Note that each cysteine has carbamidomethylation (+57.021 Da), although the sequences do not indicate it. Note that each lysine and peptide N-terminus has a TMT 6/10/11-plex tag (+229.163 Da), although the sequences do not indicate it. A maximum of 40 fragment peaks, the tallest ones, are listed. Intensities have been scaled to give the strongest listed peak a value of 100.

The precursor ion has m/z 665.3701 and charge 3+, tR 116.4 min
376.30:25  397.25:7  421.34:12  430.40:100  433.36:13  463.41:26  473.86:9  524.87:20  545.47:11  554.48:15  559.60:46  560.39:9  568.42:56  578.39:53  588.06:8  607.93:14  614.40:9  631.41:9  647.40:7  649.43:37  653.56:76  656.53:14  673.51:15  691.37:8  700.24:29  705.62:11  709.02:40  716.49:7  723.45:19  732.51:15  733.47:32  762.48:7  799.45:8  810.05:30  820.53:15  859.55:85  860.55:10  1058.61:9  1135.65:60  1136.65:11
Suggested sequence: IYNISGNGSPLADSK, almost certain
Molecular formula: C82[13C]8H146N20[15N]2O28 | Monoisotopic mass: 1993.0886 Da | Precursor error: -0.1 ppm | From protein: Borealin (CDCA8, Q53HL2) | Order not shown by the fragments: I1-I4, N7-G8
Peaks accounted for:
376.30: y_1
430.40: y_6++
463.41: y_2
473.86: y_7++
524.87: b_8++
559.60: y_9++
568.42: b_9++
578.39: y_3
588.06: y_10++
607.93: b_10-H2O++
631.41: y_11++ or y_4-H2O
649.43: y_4
673.51: b_11++
709.02: b_12++
716.49: b_4-NH3
733.47: b_4
762.48: y_5
810.05: b_14++
820.53: b_5
859.55: y_6
1135.65: b_9
1136.65: b_9 isotope

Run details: Material from Homo sapiens was analysed. Experimental condition: run type: fraction series; strain: Jurkat; material: cells; health: T-cell acute lymphoblastic leukemia cell line; time: 4 hours; tmt channels: vehicle (DMSO) x3, ALV1 1 µM, ALV2 1 µM; fraction: 14. Protein cleavage by trypsin. Fragmentation: CID; instrument: Orbitrap Fusion Lumos. Low-resolution MS/MS; allow 0.5 m/z on fragment masses.